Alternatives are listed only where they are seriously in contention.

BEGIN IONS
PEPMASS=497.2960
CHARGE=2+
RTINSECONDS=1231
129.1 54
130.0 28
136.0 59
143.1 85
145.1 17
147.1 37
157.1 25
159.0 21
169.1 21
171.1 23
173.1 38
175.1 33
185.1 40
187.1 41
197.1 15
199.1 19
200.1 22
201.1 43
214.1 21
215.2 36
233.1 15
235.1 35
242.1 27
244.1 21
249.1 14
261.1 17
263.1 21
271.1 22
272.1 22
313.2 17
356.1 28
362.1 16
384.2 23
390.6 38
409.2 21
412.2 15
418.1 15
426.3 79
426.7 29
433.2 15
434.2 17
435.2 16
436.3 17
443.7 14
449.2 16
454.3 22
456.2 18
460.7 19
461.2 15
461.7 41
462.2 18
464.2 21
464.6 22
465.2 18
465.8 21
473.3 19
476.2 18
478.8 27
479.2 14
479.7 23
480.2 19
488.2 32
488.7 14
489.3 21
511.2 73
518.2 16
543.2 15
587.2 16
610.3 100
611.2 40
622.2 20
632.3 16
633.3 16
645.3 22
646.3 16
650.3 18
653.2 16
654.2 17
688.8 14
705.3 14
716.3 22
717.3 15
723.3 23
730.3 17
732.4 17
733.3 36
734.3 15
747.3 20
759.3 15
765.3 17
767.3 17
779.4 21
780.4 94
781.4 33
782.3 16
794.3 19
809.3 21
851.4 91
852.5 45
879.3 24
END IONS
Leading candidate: AAAGLVGHGLK (0.99)
Chemical formula: C44H76N14O12; Share of listed intensity explained: 38%; Measured neutral mass: 992.577 Da
Interpreted peaks: {"610.3": "y6", "780.4": "y8", "851.4": "y9", "143.1": "b2", "426.3": "y9 2+", "511.2": "y5", "129.1": "y1-H2O", "852.5": "y9 isotope", "461.7": "y10 2+", "611.2": "y6 isotope", "390.6": "y8 2+", "147.1": "y1", "781.4": "y8 isotope", "488.2": "prec-H2O 2+", "242.1": "y2-H2O", "384.2": "b5", "723.3": "y7", "716.3": "b9-H2O", "271.1": "b4", "454.3": "y4", "214.1": "b3"}

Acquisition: Proteolysis: trypsin. Measurements were performed with Orbitrap Fusion as the instrument. Fragment masses are of low resolution, good to about 0.5 m/z.